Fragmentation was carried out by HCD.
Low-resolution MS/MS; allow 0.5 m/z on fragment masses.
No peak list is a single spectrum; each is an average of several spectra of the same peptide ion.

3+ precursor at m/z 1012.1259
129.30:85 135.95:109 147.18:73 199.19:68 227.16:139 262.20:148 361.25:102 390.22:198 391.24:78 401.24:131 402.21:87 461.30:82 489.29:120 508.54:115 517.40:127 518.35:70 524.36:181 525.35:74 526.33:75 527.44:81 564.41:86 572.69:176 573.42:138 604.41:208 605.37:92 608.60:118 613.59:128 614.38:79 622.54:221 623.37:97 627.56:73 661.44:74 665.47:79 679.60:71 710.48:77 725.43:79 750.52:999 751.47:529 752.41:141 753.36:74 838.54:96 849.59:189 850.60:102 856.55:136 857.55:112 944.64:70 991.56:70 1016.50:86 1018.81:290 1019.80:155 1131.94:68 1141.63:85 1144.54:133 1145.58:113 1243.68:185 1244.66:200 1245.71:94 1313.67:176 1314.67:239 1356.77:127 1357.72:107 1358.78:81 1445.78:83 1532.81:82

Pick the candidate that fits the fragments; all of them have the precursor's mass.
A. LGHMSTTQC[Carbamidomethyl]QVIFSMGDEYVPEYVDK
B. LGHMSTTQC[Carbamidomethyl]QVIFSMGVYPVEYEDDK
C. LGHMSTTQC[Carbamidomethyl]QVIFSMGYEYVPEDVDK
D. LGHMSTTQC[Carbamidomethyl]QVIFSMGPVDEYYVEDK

A fits best. Totals of matched b and y ions: 19 for A, 14 for B, 17 for C and 15 for D.

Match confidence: secure, 99%
Explained peaks: 129.30 is y1-H2O | 147.18 is y1 | 262.20 is y2 | 361.25 is y3 | 524.36 is y4 | 525.35 is y4 13C | 526.33 is b5 | 622.54 is b11(2+) | 627.56 is b6 | 710.48 is b7-H2O | 750.52 is y6 | 751.47 is y6 13C | 838.54 is b8-H2O | 849.59 is y7 | 850.60 is y7 13C | 856.55 is b8 | 1016.50 is b9 | 1141.63 is y9 | 1144.54 is b10 | 1145.58 is b10 13C | 1243.68 is b11 | 1313.67 is y11 | 1356.77 is b12 | 1357.72 is b12 13C